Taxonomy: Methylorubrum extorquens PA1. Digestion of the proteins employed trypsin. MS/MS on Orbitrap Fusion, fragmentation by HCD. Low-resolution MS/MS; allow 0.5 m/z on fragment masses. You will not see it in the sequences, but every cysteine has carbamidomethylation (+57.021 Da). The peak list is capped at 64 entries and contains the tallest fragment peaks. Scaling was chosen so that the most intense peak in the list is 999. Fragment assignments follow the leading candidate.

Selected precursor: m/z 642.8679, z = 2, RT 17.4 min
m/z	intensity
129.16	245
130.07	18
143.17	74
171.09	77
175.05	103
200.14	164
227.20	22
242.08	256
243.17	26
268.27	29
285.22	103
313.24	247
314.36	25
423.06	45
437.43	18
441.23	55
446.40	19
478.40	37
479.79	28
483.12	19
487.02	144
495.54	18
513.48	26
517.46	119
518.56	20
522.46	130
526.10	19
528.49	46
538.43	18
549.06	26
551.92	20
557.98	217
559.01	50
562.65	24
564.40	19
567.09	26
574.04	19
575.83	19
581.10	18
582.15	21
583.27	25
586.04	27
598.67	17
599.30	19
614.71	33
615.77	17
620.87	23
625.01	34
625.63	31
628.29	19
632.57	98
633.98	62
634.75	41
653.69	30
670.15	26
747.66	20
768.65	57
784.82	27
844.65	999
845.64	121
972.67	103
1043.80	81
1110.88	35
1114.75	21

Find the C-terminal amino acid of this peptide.
Arginine [R].

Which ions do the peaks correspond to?
175.05 = y(1) | 517.46 = y(4) | 632.57 = y(5) | 747.66 = y(6) | 844.65 = y(7) | 423.06 = y(7)²⁺ | 972.67 = y(8) | 487.02 = y(8)²⁺ | 1043.80 = y(9) | 522.46 = y(9)²⁺ | 1114.75 = y(10) | 557.98 = y(10)²⁺ | 171.09 = b(2) | 242.08 = b(3) | 313.24 = b(4) | 441.23 = b(5) | 538.43 = b(6) | 768.65 = b(8) | 1110.88 = b(11) | 143.17 = a(2) | 285.22 = a(4) or y(2)-H2O | 633.98 = prec-H2O²⁺ | 518.56 = y(4) M+1 | 845.64 = y(7) M+1

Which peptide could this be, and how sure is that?
1) GLAAKPDDTIKR, very high, 99%

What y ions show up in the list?
y1, y4, y5, y6, y7, y8, y9 and y10.

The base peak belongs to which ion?
The peak at m/z 844.65 is assigned to y(7), which represents the last 7 residues (PDDTIKR), charge 1+.